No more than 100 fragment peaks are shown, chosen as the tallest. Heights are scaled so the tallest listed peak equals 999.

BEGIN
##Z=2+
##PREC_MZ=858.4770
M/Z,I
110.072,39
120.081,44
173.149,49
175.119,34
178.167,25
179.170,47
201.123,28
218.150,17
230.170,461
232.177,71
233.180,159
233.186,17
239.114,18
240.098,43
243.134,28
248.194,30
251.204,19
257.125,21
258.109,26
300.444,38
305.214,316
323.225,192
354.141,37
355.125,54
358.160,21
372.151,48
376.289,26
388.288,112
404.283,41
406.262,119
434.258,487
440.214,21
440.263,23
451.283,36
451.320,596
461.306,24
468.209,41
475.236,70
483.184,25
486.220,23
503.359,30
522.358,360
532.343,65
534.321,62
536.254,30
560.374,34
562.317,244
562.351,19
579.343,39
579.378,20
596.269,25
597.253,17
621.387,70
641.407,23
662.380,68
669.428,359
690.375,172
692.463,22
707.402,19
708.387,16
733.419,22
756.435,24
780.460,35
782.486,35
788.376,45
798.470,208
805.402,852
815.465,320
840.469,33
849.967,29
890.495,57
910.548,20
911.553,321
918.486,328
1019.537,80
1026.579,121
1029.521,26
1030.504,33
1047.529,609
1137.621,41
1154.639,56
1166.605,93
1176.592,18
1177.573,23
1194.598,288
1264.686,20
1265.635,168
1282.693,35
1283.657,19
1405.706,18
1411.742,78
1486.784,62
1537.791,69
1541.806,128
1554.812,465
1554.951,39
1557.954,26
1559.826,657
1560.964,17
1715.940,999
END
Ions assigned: parent = 1715.940 | b4 = 805.402 | b6 = 1047.529 | y1 = 451.320 | b1 = 434.258 | y2 = 522.358 | y3 = 669.428 | b5 = 918.486 | y5 = 911.553 | intact tag = 305.214 | b7 = 1194.598 | b2 = 562.317 | y4 = 798.470 | b3 = 690.375 | b8 = 1265.635 | y6 = 1026.579 | a1 = 406.262 | a7 = 1166.605 | a6 = 1019.537 | a3 = 662.380 | a2 = 534.321 | a5 = 890.495 | y7 = 1154.639 | internal QQD = 372.151 | b4-NH3 = 788.376 | immonium F = 120.081 | y7-NH3 = 1137.621 | y8 = 1282.693 | y4-H2O = 780.460 | b6-NH3 = 1030.504 | parent-NH3^2 = 849.967 | internal LE = 243.134 | b6-H2O = 1029.521 | b7-NH3 = 1177.573 | internal QDLE = 486.220 | internal QQ = 257.125 | internal DLE = 358.160 | y8-H2O = 1264.686 | b7-H2O = 1176.592
Peptide candidates:
1) [TMTpro]-EQQDLEFAK[TMTpro] (confidence 99%)
PTMs: a TMTpro tag on the N-terminus and a TMTpro tag on K9
Formula: C64[13C]14H124N14[15N]4O24
Monoisotopic mass: 1714.9387 Da
Intensity explained: 64%
Cleavages seen: 8 of 8
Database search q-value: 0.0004
Protein: 26S proteasome non-ATPase regulatory subunit 3 (PSMD3, O43242)
Position in protein: 515-523
Protein's organism: Homo sapiens
Measured neutral mass: 1714.939 Da
Residues the ladder does not order: none

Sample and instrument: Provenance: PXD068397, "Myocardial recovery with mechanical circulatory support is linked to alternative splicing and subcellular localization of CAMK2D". The sample was taken from Homo sapiens. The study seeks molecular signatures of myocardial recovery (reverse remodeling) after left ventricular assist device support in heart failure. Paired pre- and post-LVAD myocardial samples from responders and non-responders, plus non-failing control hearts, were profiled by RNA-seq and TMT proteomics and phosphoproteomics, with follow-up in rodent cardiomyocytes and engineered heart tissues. The peptides result from digestion with trypsin. These spectra were measured on Q Exactive HF-X. Charge deconvolution was applied to those fragments whose charge was readable.